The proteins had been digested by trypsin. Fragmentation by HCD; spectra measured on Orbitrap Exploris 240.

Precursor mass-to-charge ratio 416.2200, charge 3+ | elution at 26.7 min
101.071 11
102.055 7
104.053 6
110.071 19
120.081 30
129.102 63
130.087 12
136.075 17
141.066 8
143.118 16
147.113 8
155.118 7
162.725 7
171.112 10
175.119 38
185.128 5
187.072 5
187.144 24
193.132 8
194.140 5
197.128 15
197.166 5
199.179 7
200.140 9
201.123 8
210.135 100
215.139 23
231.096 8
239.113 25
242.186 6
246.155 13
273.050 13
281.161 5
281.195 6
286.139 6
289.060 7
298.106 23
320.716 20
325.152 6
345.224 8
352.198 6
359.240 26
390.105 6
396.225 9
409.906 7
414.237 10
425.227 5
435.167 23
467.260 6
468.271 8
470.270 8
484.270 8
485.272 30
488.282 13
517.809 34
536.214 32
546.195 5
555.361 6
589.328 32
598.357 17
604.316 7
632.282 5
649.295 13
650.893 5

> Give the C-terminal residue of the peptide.
The residue is lysine (K).

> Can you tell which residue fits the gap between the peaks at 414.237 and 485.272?
The spacing of 71.035 matches alanine (A), whose residue mass is 71.037.

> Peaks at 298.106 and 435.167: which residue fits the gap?
The step is 137.061; histidine (H) has residue mass 137.059 and matches it.

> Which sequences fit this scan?
KAVDALLTHC[+47.9847]K
P(correct): 0.90

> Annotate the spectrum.
147.113 → y1
298.106 → y2
435.167 → y3
536.214 → y4
649.295 → y5
325.152 → y5^2+
200.140 → b2
414.237 → b4
485.272 → b5
598.357 → b6
129.102 → y1-18
130.087 → y1-17
281.195 → b3-18
396.225 → b4-18
467.260 → b5-18
286.139 → internal AVD
352.198 → internal LTH
110.071 → immonium H